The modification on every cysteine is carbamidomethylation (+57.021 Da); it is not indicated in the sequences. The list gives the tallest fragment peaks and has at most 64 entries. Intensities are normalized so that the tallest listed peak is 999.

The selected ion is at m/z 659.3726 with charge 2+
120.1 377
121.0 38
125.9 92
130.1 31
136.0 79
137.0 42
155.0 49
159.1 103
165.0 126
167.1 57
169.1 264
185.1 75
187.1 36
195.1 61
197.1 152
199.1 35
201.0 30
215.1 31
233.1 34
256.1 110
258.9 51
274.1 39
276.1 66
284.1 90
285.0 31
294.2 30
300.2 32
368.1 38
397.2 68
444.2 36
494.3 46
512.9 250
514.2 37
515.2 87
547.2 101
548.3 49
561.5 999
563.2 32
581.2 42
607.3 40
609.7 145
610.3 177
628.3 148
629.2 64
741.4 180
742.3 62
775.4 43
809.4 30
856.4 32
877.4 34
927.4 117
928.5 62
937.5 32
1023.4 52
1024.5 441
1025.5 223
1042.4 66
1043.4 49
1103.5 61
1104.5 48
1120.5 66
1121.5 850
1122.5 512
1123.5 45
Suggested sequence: VPPPWLIAMQR[Label:13C(6)15N(4)]
How sure: 99%
Chemical formula: C56[13C]6H98N12[15N]4O13S | Monoisotopic mass: 1316.7303 Da | Matched intensity: 66% | Organism: Homo sapiens | Neutral mass: 1316.731 Da | Residues the ladder does not order: M9-Q10
Explained peaks: 159.1 (imm. W), 167.1 (y1-H2O), 169.1 (a2), 185.1 (y1), 197.1 (b2), 276.1 (b3-H2O), 294.2 (b3), 444.2 (y3), 512.9 (y8(2+)), 515.2 (y4), 561.5 (y9(2+)), 609.7 (y10(2+)), 628.3 (y5), 629.2 (y5+i), 741.4 (y6), 742.3 (y6+i), 775.4 (a7), 856.4 (b8-H2O), 927.4 (y7), 928.5 (y7+i), 1024.5 (y8), 1025.5 (y8+i), 1121.5 (y9), 1122.5 (y9+i)

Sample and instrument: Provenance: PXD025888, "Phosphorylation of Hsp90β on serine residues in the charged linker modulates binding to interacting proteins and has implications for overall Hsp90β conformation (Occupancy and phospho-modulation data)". Organism of origin: Homo sapiens. Instrument = Orbitrap Fusion. Fragment m/z values are accurate only to about 0.5.